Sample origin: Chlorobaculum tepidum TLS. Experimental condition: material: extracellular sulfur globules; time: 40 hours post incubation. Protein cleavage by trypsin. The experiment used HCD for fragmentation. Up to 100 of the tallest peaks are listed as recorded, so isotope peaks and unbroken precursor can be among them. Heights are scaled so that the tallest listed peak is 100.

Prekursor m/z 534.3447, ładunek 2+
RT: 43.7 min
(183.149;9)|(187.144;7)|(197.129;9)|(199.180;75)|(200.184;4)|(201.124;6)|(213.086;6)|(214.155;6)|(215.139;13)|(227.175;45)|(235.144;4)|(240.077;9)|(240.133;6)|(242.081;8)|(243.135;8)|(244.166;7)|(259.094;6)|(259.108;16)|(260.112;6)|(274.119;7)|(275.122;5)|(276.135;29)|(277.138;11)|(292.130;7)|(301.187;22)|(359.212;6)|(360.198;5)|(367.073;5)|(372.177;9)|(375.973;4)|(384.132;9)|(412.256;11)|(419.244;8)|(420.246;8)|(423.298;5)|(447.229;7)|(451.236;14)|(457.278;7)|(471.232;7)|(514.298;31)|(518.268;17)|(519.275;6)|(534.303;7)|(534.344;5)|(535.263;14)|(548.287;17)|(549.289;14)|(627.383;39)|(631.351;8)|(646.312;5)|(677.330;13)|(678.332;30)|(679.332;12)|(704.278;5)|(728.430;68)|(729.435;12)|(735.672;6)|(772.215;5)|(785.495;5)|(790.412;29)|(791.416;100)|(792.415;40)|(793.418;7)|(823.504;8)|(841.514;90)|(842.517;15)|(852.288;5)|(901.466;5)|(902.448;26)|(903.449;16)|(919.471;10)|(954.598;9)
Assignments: 841.514 is y9; 199.180 is a2; 728.430 is y8; 227.175 is b2; 627.383 is y7; 514.298 is y6; 301.187 is y3; 842.517 is y9 isotope; 215.139 is internal-LT; 729.435 is y8 isotope; 412.256 is y9-H2O^2; 954.598 is y10; 197.129 is internal-LT-H2O; 823.504 is y9-H2O; 244.166 is y2; 187.144 is internal-LT-CO; 457.278 is y5; 534.344 is parent^2; 423.298 is b4-H2O; 200.184 is a2 isotope
Proposed sequence: LLLTIGGVGPK [0.99]
Modifications: none
Formula: C50H90N12O13
Calculated mass: 1066.6750 Da
Precursor mass error: -0.2 ppm
Intensity explained: 43%
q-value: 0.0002
Protein's organism: Chlorobaculum tepidum
Residues whose order the peaks leave open: G7-V8, P10-K11
Probably mixed in: FQLEEMLR (2+), giving 276.135 is b2; 419.244 is y3; 548.287 is y4; 677.330 is y5; 790.412 is y6